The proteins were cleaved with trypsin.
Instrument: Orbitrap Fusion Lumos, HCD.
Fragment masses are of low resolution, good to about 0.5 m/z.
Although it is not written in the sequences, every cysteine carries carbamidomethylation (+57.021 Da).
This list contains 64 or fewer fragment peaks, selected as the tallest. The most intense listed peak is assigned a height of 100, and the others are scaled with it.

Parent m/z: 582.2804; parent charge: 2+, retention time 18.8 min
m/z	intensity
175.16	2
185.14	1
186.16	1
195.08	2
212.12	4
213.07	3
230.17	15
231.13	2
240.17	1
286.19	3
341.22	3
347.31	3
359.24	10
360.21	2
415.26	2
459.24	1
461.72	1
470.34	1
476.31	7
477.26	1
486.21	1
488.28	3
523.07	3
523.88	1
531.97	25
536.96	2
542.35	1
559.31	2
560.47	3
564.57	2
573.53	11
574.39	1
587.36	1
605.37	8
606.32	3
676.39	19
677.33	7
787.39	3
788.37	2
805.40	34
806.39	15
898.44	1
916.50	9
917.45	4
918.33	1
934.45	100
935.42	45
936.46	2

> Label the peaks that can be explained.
{"y1 +R": 175.16, "y3 +TA": 347.31, "y4 +E": 476.31, "y5 +E": 605.37, "y6 +A": 676.39, "y7 +E": 805.40, "y8 +E": 934.45, "y9^2+ +K": 531.97, "b2 +TK": 230.17, "b3 +E": 359.24, "b4 +E": 488.28, "b5 +A": 559.31, "y7-18": 787.39, "y8-18": 916.50, "b2-18": 212.12, "b3-18": 341.22, "parent-18^2+": 573.53, "b3 M+1": 360.21, "y4 M+1": 477.26, "y5 M+1": 606.32, "y6 M+1": 677.33, "y7 M+1": 806.39, "y8 M+1": 935.42}

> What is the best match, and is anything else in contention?
TKEEAEETAR, probability 99%

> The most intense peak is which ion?
The ion at m/z 934.45 is y8, corresponding to the last 8 residues (EEAEETAR), charge 1+.